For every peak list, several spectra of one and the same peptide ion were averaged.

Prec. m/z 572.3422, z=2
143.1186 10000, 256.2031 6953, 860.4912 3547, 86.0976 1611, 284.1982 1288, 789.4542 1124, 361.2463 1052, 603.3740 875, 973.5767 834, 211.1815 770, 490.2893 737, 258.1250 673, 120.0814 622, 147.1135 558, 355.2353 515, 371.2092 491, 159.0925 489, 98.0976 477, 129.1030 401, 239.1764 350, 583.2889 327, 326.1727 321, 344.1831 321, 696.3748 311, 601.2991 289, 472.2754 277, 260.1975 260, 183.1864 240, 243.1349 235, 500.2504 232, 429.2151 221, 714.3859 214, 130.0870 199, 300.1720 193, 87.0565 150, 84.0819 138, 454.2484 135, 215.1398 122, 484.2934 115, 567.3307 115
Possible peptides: {"(+57.02)-LLAWLETLK": "very high"}
Theoretical neutral mass: 1142.6699 Da | Bonds covered: 8 of 8 | Protein's organism: Escherichia coli
Ion assignments:
  84.0819 Imm-K-NH3
  86.0976 Imm-L/I
  129.1030 y1-H2O
  130.0870 y1-NH3
  143.1186 a1
  147.1135 y1
  159.0925 Imm-W
  215.1398 internal TL
  243.1349 internal LE
  256.2031 a2
  258.1250 internal AW
  260.1975 y2
  284.1982 b2
  300.1720 internal WL
  326.1727 internal LET-H2O
  344.1831 internal LET
  355.2353 b3
  361.2463 y3
  371.2092 internal LAW
  429.2151 internal WLE
  472.2754 y4-H2O
  484.2934 internal LAWL
  490.2893 y4
  500.2504 internal AWLE
  603.3740 y5
  789.4542 y6
  860.4912 y7
  973.5767 y8

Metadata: Sampled organism(s): Escherichia coli. The data were collected using HCD fragmentation.